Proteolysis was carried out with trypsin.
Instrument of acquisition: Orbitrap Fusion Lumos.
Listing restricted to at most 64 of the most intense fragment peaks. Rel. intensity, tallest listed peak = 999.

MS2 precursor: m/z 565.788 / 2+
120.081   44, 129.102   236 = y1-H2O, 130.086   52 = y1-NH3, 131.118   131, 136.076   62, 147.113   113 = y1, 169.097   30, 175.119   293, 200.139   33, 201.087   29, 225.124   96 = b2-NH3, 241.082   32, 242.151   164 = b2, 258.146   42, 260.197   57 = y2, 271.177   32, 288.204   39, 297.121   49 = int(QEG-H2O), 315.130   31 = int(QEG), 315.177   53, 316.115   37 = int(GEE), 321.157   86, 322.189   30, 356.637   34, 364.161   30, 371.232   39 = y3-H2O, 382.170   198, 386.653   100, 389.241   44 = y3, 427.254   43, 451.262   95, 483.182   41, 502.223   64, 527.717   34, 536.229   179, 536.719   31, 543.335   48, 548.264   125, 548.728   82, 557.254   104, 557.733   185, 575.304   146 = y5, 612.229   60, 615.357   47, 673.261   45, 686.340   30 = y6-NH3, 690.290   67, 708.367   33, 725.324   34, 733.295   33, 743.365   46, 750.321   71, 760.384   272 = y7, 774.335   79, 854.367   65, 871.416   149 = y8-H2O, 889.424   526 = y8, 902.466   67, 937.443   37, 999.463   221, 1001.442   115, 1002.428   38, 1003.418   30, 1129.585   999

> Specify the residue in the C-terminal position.
It is lysine (K).

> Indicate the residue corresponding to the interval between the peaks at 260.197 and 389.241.
The step is 129.044; glutamate (E) has residue mass 129.043 and matches it.

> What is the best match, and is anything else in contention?
* LQEGQGEELK 99%